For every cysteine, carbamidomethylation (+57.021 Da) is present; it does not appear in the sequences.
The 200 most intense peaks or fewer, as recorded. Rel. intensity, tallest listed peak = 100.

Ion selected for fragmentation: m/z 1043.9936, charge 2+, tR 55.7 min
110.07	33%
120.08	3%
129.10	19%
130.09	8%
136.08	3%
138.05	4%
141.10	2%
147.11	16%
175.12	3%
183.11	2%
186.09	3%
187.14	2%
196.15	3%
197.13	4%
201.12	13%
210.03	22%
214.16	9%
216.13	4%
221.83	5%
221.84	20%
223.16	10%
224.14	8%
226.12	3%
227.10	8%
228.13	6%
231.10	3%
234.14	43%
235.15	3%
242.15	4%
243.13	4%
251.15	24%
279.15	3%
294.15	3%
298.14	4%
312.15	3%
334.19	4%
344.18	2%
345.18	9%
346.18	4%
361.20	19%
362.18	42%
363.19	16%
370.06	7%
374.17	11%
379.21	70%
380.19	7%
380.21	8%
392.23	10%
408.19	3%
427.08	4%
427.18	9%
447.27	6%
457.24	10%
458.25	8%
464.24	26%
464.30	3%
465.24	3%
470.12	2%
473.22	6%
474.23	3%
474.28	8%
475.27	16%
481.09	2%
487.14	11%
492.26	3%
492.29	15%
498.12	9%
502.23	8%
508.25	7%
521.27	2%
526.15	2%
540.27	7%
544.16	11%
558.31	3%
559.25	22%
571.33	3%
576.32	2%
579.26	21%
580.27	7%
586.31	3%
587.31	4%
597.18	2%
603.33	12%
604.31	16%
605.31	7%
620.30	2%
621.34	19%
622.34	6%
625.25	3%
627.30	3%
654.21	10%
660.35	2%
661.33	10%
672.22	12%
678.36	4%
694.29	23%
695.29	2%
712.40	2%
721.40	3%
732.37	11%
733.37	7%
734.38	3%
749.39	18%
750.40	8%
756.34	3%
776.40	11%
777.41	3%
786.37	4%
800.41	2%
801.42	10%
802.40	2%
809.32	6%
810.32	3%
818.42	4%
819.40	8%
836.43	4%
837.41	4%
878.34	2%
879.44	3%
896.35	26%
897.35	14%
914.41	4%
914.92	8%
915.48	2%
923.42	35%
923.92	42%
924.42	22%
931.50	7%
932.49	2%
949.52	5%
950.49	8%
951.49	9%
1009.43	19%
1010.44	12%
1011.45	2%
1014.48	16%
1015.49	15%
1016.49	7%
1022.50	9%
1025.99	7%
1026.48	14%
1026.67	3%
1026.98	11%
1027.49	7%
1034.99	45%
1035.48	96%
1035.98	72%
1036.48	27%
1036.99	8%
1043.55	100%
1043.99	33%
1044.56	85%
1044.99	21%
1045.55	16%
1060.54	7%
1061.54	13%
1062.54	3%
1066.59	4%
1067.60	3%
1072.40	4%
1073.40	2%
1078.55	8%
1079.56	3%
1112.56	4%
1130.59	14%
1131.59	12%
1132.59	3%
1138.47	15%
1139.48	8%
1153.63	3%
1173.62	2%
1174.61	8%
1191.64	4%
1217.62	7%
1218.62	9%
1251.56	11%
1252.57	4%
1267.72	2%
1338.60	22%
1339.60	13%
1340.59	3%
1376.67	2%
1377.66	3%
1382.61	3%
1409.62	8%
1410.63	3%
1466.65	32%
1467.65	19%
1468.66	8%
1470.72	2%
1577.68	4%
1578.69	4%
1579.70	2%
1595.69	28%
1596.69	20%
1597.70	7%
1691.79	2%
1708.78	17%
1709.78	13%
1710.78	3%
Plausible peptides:
1. QLHLEGASLELSDDDTESK [99%]
Modifications: none; Monoisotopic mass: 2085.9702 Da; Organism: Homo sapiens; Observed mass: 2085.973 Da
Peaks accounted for: parent-NH3 2+ 1035.48 | parent-NH3 2+ isotope 1035.98 | b(3) 379.21 | parent-H2O 2+ 1034.99 | y(2) 234.14 | b(3)-NH3 362.18 | y(17) 2+ isotope 923.92 | y(17) 2+ 923.42 | imm. H 110.07 | parent 2+ 1043.99 | y(14) 1466.65 | y(15) 1595.69 | parent-NH3 2+ 2nd isotope 1036.48 | y(4) 464.24 | y(8) 896.35 | internal LH 251.15 | y(6) 694.29 | y(12) 1338.60 | y(17) 2+ 2nd isotope 924.42 | y(5) 579.26 | y(15) isotope 1596.69 | y(9) 1009.43 | y(1)-H2O 129.10 | b(5) 621.34 | y(14) isotope 1467.65 | b(3)-H2O 361.20 | b(7) 749.39 | y(16) 1708.78 | b(3)-NH3 isotope 363.19 | b(5)-NH3 604.31 | y(1) 147.11 | y(10) 1138.47 | b(4) 492.29 | y(8) isotope 897.35 | internal SL 201.12 | b(10)-NH3 1061.54 | y(12) isotope 1339.60 | y(16) isotope 1709.78 | y(9) isotope 1010.44 | b(5)-H2O 603.33 | y(11) 1251.56 | b(7)-NH3 732.37 | internal LH-CO 223.16 | b(6)-NH3 661.33 | y(3)-H2O 345.18 | a(2) 214.16 | b(8)-NH3 819.40 | y(14) 2nd isotope 1468.66 | y(13) 1409.62 | b(3) isotope 380.21 | b(11)-NH3 1174.61 | b(7) isotope 750.40 | y(1)-NH3 130.09 | b(10) 1078.55 | y(10) isotope 1139.48 | b(2)-H2O 224.14 | b(4)-H2O 474.28 | parent-NH3 2+ 3rd isotope 1036.99 | y(17)-H2O 2+ isotope 914.92 | b(10)-H2O 1060.54 | b(5)-NH3 isotope 605.31 | b(9)-H2O 931.50 | y(15) 2nd isotope 1597.70 | internal HLE 380.19 | b(7)-NH3 isotope 733.37 | y(7) 809.32 | b(5) isotope 622.34 | b(9) 949.52 | b(8) 836.43 | y(2)-H2O 216.13 | b(11) 1191.64 | y(3)-H2O isotope 346.18 | y(17)-H2O 2+ 914.41 | b(6) 678.36 | y(11) isotope 1252.57 | b(2) 242.15 | y(15)-H2O isotope 1578.69 | internal LE 243.13 | y(15)-H2O 1577.68 | b(11)-H2O 2+ 587.31 | b(8)-H2O 818.42 | b(10) isotope 1079.56 | b(10)-NH3 isotope 1062.54 | y(16) 2nd isotope 1710.78 | internal TE 231.10 | y(13) isotope 1410.63 | y(4) isotope 465.24 | a(4) 464.30 | b(7)-NH3 2nd isotope 734.38 | y(2) isotope 235.15 | a(7) 721.40 | y(12) 2nd isotope 1340.59 | y(7) isotope 810.32 | b(9)-NH3 932.49 | y(8)-H2O 878.34 | internal SL-H2O 183.11 | b(11)-H2O 1173.62 | b(6)-H2O 660.35 | y(15)-H2O 2nd isotope 1579.70 | b(13)-NH3 1376.67 | y(6) isotope 695.29 | y(9) 2nd isotope 1011.45

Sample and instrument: Sample from Homo sapiens. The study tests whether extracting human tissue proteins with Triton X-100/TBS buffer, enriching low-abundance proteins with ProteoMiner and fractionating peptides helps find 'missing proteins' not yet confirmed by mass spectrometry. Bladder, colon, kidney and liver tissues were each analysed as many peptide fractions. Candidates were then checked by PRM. Sample conditions: material: kidney tissue; method: LC-MS/MS, Q Exactive HF. Protein cleavage by trypsin. Acquired with HCD fragmentation.